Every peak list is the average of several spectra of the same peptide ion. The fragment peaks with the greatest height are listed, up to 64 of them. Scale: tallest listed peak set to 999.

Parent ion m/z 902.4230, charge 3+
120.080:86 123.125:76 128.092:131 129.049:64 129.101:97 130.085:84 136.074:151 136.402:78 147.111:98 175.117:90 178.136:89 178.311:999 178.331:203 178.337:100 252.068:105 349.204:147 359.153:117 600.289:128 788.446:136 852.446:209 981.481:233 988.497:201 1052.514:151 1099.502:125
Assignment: KNSQTGNWQAYDM[Oxidation]IAEGVSM[Oxidation]ITTK
Assignment confidence: highly likely, 90%
Modified residues: oxidation on M13 and oxidation on M20
Organism: Escherichia coli
Residues whose order the peaks leave open: K1-I14, G17-I21
Assigned peaks:
120.080 86 ?
123.125 76 ?
128.092 131 ?
129.049 64 ?
129.101 97 y1-18
130.085 84 y1-17
136.074 151 immonium Y
136.402 78 ?
147.111 98 y1
175.117 90 ?
178.136 89 ?
178.311 999 ?
178.331 203 ?
178.337 100 ?
252.068 105 ?
349.204 147 y3
359.153 117 ?
600.289 128 ?
788.446 136 y8-64
852.446 209 y8
981.481 233 y9
988.497 201 ?
1052.514 151 y10
1099.502 125 ?

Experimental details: Source species: Escherichia coli. These are HCD spectra.